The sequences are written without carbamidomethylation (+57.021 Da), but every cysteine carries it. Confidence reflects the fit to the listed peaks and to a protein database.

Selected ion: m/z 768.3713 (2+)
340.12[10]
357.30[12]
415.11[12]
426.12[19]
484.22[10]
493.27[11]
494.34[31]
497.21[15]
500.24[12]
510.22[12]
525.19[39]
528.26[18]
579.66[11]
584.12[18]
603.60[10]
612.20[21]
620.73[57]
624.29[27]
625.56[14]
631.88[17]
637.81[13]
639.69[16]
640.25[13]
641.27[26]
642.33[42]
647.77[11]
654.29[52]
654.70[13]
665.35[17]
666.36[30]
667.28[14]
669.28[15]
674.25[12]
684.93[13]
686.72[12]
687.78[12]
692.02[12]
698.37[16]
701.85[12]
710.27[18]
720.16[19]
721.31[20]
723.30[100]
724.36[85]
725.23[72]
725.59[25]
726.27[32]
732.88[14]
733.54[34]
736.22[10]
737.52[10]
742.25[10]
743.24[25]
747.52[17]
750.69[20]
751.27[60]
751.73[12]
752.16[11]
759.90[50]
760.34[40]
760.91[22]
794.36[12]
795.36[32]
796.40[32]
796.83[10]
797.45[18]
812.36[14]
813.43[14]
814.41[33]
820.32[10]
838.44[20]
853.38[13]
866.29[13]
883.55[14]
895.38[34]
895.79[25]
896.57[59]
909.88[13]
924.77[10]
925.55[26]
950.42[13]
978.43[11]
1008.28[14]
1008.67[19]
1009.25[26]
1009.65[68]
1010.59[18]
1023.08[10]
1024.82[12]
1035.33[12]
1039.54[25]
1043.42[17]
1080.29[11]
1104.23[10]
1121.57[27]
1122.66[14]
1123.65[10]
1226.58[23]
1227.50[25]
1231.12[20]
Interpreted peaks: {"494.34": "y4+", "666.36": "y6+ +GD", "723.30": "y7+ +G", "794.36": "y8+ +A", "895.38": "y9+ +T", "1121.57": "y11+ +II", "415.11": "b4+", "528.26": "b5+ +I", "641.27": "b6+ +I", "742.25": "b7+ +T", "813.43": "b8+ +A", "510.22": "b5-H2O+", "624.29": "b6-NH3+", "795.36": "b8-H2O+", "796.40": "b8-NH3+", "853.38": "b9-NH3+", "500.24": "a5+", "760.34": "p-NH3++", "667.28": "y6+ isotope", "1122.66": "y11+ isotope"}
Putative peptide: NGNEIITAGGDGYVR, probability 0.99
Modified residues: none
Elemental formula: C64H102N20O24
Monoisotopic mass: 1534.7376 Da
Mass error: -6.2 ppm
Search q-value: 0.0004
From protein: Cilia- and flagella-associated protein 43 (AB1Y20_017796, A0AB34JPR3)
Taxon: Prymnesium parvum

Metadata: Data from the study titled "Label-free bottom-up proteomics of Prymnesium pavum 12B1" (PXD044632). The specimen is from Prymnesium parvum. Recorded for this sample: strain: 12B1; material: lyophilized cell pellet; extract: tryptic peptides (urea/SDS lysate). Digested with trypsin. Peptides were fragmented with CID and the spectra were recorded on Orbitrap Fusion. MS2 resolution: low (0.5 m/z tolerance).